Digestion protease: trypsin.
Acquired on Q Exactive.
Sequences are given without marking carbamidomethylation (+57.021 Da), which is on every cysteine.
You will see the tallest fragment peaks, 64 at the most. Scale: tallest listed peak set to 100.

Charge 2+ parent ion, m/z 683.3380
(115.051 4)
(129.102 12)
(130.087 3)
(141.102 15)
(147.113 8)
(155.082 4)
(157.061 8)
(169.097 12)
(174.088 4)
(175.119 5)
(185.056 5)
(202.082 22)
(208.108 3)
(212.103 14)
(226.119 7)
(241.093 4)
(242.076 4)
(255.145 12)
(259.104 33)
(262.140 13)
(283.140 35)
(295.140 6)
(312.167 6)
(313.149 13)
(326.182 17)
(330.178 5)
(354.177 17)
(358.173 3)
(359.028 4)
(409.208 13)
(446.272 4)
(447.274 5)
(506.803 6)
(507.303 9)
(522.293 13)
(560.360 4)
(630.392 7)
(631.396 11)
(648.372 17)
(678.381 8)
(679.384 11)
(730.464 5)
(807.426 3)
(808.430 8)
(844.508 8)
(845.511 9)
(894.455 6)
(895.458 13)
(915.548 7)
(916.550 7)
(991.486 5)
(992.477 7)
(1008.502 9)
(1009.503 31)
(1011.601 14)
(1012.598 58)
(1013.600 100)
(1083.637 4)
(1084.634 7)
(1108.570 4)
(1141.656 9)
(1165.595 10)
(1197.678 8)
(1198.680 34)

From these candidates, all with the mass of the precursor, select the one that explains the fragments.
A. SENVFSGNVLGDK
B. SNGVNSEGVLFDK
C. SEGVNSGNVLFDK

It's B: SNGVNSEGVLFDK. Series b and y, matched ions: 2 for A, 11 for B and 4 for C.

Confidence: firm, 99%
Identified fragments: 147.113 [y1], 262.140 [y2], 409.208 [y3], 522.293 [y4], 678.381 [y6], 807.426 [y7], 894.455 [y8], 1008.502 [y9], 202.082 [b2], 259.104 [b3], 358.173 [b4], 129.102 [y1-18], 130.087 [y1-17], 185.056 [b2-17], 241.093 [b3-18], 242.076 [b3-17], 174.088 [a2], 330.178 [a4]
Further peaks fit a co-eluting peptide: APGGAPANVAIAVTR/2 at m/z 682.89, with 169.097 [b2], 175.119 [y1], 226.119 [b3], 283.140 [b4], 354.177 [b5], 446.272 [y4], 630.392 [y6], 1011.601 [y10]